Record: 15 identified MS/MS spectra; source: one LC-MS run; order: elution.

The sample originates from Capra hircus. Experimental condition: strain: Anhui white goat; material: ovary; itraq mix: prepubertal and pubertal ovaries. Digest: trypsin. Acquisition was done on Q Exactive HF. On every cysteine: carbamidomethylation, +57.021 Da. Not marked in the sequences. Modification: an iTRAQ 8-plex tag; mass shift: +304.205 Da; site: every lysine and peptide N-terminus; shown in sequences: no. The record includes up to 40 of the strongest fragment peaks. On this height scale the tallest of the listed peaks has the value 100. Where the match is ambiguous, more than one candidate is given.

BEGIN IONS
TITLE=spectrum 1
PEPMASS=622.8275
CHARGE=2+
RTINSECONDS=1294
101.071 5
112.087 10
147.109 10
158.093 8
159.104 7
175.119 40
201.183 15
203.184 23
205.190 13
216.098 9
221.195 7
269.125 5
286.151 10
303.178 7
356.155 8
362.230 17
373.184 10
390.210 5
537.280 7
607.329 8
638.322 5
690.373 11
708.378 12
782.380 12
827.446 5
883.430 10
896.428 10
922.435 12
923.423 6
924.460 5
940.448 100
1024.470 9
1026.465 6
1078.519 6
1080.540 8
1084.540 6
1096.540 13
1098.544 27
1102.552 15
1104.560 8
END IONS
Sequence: GTGSTFSQR
ID confidence: very high, 99%
Mods: only the fixed ones; Error: -4.8 ppm; Matched intensity: 36%
Ions assigned: 101.071 = imm(Q), 112.087 = imm(R-17), 158.093 = y1-17, 175.119 = y1, 286.151 = y2-17, 303.178 = y2, 362.230 = b1, 373.184 = y3-17, 390.210 = y3, 537.280 = y4, 607.329 = b4, 638.322 = y5, 690.373 = b5-18, 708.378 = b5, 782.380 = y7, 883.430 = y8, 924.460 = b7-18

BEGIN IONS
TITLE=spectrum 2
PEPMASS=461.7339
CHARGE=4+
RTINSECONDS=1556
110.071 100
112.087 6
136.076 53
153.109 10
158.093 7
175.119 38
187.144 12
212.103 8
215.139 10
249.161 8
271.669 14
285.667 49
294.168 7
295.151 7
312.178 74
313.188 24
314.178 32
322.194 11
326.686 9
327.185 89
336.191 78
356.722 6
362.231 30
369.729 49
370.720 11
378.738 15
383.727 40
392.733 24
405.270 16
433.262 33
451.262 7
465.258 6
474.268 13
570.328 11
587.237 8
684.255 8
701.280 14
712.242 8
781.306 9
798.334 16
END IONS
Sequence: GAHTLYVPNCDHR
ID confidence: very high, 99%
Mods: only the fixed ones; Error: -2.0 ppm; Matched intensity: 76%; From protein: Insulin-like growth factor-binding protein 6 (IGFBP6, A0A8C2RL62)
Ions assigned: 110.071 = imm(H), 112.087 = imm(R-17), 136.076 = imm(Y), 158.093 = y1-17, 175.119 = y1, 187.144 = internal TL-28, 212.103 = internal PN, 215.139 = internal TL, 285.667 = b3^2, 294.168 = y2-18, 295.151 = y2-17, 312.178 = y2, 327.185 = b4-18^2, 336.191 = b4^2, 362.231 = b1, 383.727 = b5-18^2, 392.733 = b5^2, 405.270 = a2, 465.258 = b6-18^2, 474.268 = b6^2, 570.328 = b3, 587.237 = y4, 684.255 = y5-17, 701.280 = y5, 781.306 = y6-17, 798.334 = y6

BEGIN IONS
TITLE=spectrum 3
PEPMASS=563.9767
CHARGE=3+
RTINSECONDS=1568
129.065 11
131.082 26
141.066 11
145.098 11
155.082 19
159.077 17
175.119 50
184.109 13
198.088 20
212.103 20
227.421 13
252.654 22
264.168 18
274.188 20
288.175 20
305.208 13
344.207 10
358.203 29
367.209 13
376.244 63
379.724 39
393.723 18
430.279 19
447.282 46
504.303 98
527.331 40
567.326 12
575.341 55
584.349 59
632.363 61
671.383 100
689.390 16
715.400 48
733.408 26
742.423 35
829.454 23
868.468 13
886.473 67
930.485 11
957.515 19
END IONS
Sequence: AAGAGTAGSASGPGVVR
ID confidence: very high, 99%
Mods: only the fixed ones; Error: -1.8 ppm; Matched intensity: 81%
Ions assigned: 129.065 = internal AG, 131.082 = internal GT-28, 141.066 = internal GT-18, 155.082 = internal GP, 159.077 = internal GT, 175.119 = y1, 212.103 = internal GPG, 264.168 = y5^2, 274.188 = y2, 376.244 = b1, 430.279 = y4, 447.282 = b2, 504.303 = b3, 527.331 = y5, 567.326 = y6-17, 575.341 = b4, 584.349 = y6, 632.363 = b5, 671.383 = y7, 715.400 = b6-18, 733.408 = b6, 742.423 = y8, 829.454 = y9, 868.468 = y10-18, 886.473 = y10, 930.485 = b9-18, 957.515 = y11

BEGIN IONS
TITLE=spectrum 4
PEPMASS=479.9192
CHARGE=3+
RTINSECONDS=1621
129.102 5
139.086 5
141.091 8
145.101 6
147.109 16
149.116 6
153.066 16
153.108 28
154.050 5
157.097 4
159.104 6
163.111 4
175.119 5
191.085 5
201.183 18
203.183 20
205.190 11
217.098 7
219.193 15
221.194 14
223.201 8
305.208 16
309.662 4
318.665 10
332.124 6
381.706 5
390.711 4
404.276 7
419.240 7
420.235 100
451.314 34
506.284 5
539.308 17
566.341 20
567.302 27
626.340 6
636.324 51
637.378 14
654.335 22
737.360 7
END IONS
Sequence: DFSM[Oxidation]ADK
ID confidence: very high, 99%
Mods: oxidation on M4; Error: -5.1 ppm; Matched intensity: 54%
Ions assigned: 305.208 = intact tag, 420.235 = b1, 451.314 = y1, 539.308 = a2, 566.341 = y2, 567.302 = b2, 626.340 = a3, 636.324 = b3-18, 637.378 = y3, 654.335 = b3

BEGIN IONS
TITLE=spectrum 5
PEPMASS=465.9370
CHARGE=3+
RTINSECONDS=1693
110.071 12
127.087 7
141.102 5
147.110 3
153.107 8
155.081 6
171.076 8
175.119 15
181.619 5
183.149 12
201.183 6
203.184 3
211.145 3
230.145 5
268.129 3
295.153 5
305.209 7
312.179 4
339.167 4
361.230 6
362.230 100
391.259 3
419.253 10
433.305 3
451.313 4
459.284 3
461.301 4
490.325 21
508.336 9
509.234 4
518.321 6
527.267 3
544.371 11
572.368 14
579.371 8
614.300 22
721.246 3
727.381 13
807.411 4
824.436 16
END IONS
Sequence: GPLPLSSQHR
ID confidence: very high, 99%
Mods: only the fixed ones; Error: -3.2 ppm; Matched intensity: 63%; From protein: Matrin-3 (MATR3, A0A8C2PFC6)
Ions assigned: 110.071 = imm(H), 175.119 = y1, 183.149 = internal PL-28, 211.145 = internal PL, 295.153 = y2-17, 305.209 = intact tag, 312.179 = y2, 362.230 = b1, 459.284 = b2, 527.267 = y4, 544.371 = a3, 572.368 = b3, 614.300 = y5, 727.381 = y6, 807.411 = y7-17, 824.436 = y7

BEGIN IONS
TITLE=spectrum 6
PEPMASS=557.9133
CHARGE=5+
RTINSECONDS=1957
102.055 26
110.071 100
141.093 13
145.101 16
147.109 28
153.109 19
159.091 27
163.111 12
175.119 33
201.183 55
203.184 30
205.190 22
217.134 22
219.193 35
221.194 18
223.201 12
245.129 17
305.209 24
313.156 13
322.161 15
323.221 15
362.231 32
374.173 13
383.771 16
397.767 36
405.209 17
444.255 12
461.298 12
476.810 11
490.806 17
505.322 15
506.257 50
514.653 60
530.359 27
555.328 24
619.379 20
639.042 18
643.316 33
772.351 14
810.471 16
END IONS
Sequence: GKWEKPFEVEHTTER
ID confidence: very high, 99%
Mods: only the fixed ones; Error: -0.9 ppm; Matched intensity: 63%
Ions assigned: 102.055 = imm(E), 110.071 = imm(H), 159.091 = imm(W), 175.119 = y1, 217.134 = internal PF-28, 245.129 = internal PF, 305.209 = intact tag, 313.156 = y5-18^2, 322.161 = y5^2, 362.231 = b1, 397.767 = b2^2, 405.209 = y3, 490.806 = b3^2, 506.257 = y4, 514.653 = b5^3, 530.359 = internal KP, 555.328 = b4^2, 619.379 = internal KW, 639.042 = b8^3, 643.316 = y5, 772.351 = y6

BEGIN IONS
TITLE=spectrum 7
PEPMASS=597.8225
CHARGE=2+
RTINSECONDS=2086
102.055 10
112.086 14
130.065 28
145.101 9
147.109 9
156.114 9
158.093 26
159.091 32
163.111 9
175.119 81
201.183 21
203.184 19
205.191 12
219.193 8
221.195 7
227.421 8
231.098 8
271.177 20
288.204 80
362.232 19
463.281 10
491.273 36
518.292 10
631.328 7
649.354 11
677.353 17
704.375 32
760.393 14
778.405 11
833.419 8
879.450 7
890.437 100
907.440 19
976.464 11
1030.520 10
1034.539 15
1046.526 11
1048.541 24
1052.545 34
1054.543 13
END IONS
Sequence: GEWTELR
ID confidence: very high, 99%
Mods: only the fixed ones; Error: -3.6 ppm; Matched intensity: 56%
Ions assigned: 102.055 = imm(E), 112.086 = imm(R-17), 158.093 = y1-17, 159.091 = imm(W), 175.119 = y1, 231.098 = internal TE, 271.177 = y2-17, 288.204 = y2, 362.232 = b1, 463.281 = a2, 491.273 = b2, 518.292 = y4, 649.354 = a3, 677.353 = b3, 704.375 = y5, 760.393 = b4-18, 778.405 = b4, 833.419 = y6, 879.450 = a5, 907.440 = b5

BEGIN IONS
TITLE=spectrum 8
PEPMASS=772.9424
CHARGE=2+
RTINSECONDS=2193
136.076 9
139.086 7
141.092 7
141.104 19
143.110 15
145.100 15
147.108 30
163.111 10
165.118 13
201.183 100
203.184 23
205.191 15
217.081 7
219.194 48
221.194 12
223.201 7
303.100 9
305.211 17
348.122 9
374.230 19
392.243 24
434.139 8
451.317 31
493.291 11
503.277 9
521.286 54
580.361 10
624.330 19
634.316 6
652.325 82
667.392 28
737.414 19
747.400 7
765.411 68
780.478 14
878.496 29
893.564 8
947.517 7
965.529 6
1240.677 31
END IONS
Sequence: SEMLISEK
ID confidence: very high, 99%
Mods: only the fixed ones; Error: -2.5 ppm; Matched intensity: 53%
Ions assigned: 217.081 = internal SE, 305.211 = intact tag, 392.243 = b1, 451.317 = y1, 493.291 = a2, 503.277 = b2-18, 521.286 = b2, 580.361 = y2, 624.330 = a3, 634.316 = b3-18, 652.325 = b3, 667.392 = y3, 737.414 = a4, 747.400 = b4-18, 765.411 = b4, 780.478 = y4, 878.496 = b5, 893.564 = y5, 947.517 = b6-18, 965.529 = b6

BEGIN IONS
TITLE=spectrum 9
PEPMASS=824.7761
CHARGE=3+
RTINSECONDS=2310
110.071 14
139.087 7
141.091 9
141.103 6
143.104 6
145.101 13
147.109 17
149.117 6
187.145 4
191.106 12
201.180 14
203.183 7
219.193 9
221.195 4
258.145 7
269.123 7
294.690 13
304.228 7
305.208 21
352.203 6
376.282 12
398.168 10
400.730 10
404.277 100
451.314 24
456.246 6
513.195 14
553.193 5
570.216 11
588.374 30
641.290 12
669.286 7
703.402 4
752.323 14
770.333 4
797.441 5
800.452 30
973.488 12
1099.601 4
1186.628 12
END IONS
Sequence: VPGNEDGVTISGLEPDHK
ID confidence: high, 90%
Mods: only the fixed ones; Error: -2.1 ppm; Matched intensity: 65%; From protein: Fibronectin type-III domain-containing protein (A0A452FM33)
Ions assigned: 110.071 = imm(H), 258.145 = internal GVT, 269.123 = internal PGN, 294.690 = y2^2, 305.208 = intact tag, 352.203 = y3^2, 376.282 = a1, 398.168 = internal PGNE, 400.730 = y4^2, 404.277 = b1, 451.314 = y1, 456.246 = y5-18^2, 570.216 = internal PGNEDG, 588.374 = y2, 703.402 = y3, 800.452 = y4, 973.488 = b7, 1099.601 = y7, 1186.628 = y8

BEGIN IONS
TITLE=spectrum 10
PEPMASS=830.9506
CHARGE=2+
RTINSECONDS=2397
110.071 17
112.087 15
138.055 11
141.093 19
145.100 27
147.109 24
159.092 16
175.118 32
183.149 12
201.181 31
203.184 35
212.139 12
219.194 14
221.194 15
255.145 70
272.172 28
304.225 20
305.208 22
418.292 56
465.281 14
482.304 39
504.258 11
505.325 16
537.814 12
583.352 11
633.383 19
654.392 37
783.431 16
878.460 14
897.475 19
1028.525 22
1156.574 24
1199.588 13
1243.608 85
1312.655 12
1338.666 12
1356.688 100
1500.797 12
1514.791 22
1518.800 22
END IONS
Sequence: LSQMNEATPLPR
ID confidence: very high, 99%
Mods: only the fixed ones; Error: -3.3 ppm; Matched intensity: 51%
Ions assigned: 112.087 = imm(R-17), 175.118 = y1, 255.145 = y2-17, 272.172 = y2, 418.292 = b1, 465.281 = y4-17, 482.304 = y4, 505.325 = b2, 583.352 = y5, 633.383 = b3, 654.392 = y6, 783.431 = y7, 878.460 = b5, 897.475 = y8, 1028.525 = y9, 1156.574 = y10, 1243.608 = y11

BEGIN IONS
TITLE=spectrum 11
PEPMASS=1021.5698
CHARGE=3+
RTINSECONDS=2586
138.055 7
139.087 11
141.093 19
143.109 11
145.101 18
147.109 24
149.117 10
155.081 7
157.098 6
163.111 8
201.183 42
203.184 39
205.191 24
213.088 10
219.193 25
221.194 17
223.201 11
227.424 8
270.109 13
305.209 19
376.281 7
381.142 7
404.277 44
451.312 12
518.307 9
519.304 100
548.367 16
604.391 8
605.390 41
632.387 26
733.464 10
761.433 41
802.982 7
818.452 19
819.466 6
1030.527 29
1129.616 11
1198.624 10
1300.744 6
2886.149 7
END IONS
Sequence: VDIEGPDVSLEGPEGNLKGPK
ID confidence: very high, 99%
Mods: only the fixed ones; Error: -6.1 ppm; Matched intensity: 53%; From protein: AHNAK nucleoprotein (AHNAK, A0A452EQJ4)
Ions assigned: 155.081 = internal GP, 305.209 = intact tag, 376.281 = a1, 404.277 = b1, 451.312 = y1, 519.304 = b2, 548.367 = y2, 604.391 = a3, 605.390 = y3, 632.387 = b3, 761.433 = b4, 802.982 = y10^2, 818.452 = b5, 1030.527 = b7, 1129.616 = b8, 1198.624 = b9-18

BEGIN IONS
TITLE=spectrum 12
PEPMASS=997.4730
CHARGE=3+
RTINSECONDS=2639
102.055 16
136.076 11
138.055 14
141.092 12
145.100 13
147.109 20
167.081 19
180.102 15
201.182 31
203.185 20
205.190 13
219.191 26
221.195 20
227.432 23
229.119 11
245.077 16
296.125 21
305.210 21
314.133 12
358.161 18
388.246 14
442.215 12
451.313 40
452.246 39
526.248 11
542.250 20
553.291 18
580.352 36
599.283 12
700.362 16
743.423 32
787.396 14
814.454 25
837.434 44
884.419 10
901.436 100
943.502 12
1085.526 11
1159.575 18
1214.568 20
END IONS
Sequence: M[Oxidation]TFSNPSELDELM[Oxidation]SEEAYEK
ID confidence: very high, 99%
Mods: oxidation on M1 and oxidation on M13; Error: -2.1 ppm; Matched intensity: 66%
Ions assigned: 102.055 = imm(E), 136.076 = imm(Y), 229.119 = internal LD, 245.077 = internal DE, 296.125 = internal PSE-18, 305.210 = intact tag, 314.133 = internal PSE, 358.161 = internal ELD, 451.313 = y1, 452.246 = b1, 553.291 = b2, 580.352 = y2, 700.362 = b3, 743.423 = y3, 787.396 = b4, 814.454 = y4, 837.434 = b5-64, 884.419 = b5-17, 901.436 = b5, 943.502 = y5, 1085.526 = b7, 1159.575 = y7, 1214.568 = b8

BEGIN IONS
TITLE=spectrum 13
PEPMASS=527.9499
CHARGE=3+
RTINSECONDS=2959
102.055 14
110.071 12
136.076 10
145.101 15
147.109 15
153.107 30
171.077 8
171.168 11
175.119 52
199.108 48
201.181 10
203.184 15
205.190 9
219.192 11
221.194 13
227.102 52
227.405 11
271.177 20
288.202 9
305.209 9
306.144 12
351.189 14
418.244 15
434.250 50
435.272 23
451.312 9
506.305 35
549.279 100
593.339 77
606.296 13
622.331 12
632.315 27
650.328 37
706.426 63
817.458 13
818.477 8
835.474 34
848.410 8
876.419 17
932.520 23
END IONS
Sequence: EDTPELSAFLR
ID confidence: very high, 99%
Mods: only the fixed ones; Error: -4.7 ppm; Matched intensity: 77%
Ions assigned: 102.055 = imm(E), 175.119 = y1, 199.108 = internal TP, 227.102 = internal PE, 271.177 = y2-17, 288.202 = y2, 305.209 = intact tag, 306.144 = internal SAF, 418.244 = y7^2, 434.250 = b1, 435.272 = y3, 506.305 = y4, 549.279 = b2, 593.339 = y5, 622.331 = a3, 632.315 = b3-18, 650.328 = b3, 706.426 = y6, 817.458 = y7-18, 835.474 = y7, 876.419 = b5, 932.520 = y8

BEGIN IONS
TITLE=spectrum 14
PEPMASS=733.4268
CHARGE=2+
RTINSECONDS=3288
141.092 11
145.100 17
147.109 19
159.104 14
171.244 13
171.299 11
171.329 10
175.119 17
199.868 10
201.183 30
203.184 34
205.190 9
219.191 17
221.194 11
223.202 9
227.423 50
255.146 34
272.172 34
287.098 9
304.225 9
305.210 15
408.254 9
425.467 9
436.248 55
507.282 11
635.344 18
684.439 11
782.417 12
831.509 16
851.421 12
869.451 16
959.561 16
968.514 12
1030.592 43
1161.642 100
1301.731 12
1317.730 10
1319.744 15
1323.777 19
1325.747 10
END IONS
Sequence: MAQFSVLLPR
ID confidence: very high, 99%
Mods: only the fixed ones; Error: -2.7 ppm; Matched intensity: 40%; From protein: S-methyl-5'-thioadenosine phosphorylase (MTAP, A0A8C2NL39)
Ions assigned: 175.119 = y1, 255.146 = y2-17, 272.172 = y2, 305.210 = intact tag, 408.254 = a1, 436.248 = b1, 507.282 = b2, 635.344 = b3, 684.439 = y6, 782.417 = b4, 831.509 = y7, 869.451 = b5, 959.561 = y8, 968.514 = b6, 1030.592 = y9

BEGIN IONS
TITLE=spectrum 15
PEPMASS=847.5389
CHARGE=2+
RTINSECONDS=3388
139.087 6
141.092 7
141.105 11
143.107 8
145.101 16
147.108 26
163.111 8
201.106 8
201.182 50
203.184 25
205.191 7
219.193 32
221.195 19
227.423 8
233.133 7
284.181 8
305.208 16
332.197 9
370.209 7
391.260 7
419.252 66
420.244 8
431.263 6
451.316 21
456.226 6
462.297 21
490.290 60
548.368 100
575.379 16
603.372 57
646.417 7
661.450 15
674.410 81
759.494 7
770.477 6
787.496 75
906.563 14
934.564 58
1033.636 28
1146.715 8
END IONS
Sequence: NALALFVLPK
ID confidence: very high, 99%
Mods: only the fixed ones; Error: -7.0 ppm; Matched intensity: 70%; From protein: Thyroxine-binding globulin (SERPINA7, A0A452EC15)
Ions assigned: 332.197 = internal ALF, 391.260 = a1, 419.252 = b1, 431.263 = internal ALFV, 451.316 = y1, 462.297 = a2, 490.290 = b2, 548.368 = y2, 575.379 = a3, 603.372 = b3, 646.417 = a4, 661.450 = y3, 674.410 = b4, 770.477 = b5-17, 787.496 = b5, 906.563 = a6, 934.564 = b6, 1033.636 = b7, 1146.715 = b8